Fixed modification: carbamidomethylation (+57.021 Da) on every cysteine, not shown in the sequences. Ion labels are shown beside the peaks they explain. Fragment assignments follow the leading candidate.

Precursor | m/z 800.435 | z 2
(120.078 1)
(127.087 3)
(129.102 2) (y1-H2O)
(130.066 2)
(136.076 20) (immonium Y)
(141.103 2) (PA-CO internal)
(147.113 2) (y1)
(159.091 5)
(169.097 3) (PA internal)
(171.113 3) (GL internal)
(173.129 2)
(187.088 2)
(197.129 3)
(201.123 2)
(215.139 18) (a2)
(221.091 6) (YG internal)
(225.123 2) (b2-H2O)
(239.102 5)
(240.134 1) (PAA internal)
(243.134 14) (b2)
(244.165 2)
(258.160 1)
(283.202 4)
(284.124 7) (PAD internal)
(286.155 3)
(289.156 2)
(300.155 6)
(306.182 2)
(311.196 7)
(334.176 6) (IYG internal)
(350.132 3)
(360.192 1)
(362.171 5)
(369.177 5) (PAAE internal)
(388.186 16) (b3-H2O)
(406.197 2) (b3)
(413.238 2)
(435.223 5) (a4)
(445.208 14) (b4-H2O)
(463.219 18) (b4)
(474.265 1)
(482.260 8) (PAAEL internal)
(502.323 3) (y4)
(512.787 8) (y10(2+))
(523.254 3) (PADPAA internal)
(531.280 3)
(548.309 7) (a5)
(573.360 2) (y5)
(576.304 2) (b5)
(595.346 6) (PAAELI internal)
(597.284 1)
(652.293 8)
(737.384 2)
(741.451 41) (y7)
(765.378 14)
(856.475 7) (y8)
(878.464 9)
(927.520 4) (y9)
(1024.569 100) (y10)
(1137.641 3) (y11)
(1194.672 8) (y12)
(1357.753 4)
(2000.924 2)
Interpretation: EIYGLPADPAAELIK 99%
Mods: none
Theoretical neutral mass: 1598.8556 Da
Measured neutral mass: 1598.855 Da

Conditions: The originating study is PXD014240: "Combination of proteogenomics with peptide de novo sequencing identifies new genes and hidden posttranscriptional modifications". The biological material was derived from Sordaria macrospora. The sample: strain: R19027 (wild type); genotype: wild type; genome: PRJNA391581; material: mycelium; time: 7 days; medium: BMM liquid medium; method: trypsin digestion, pH 8. The proteins had been digested by trypsin.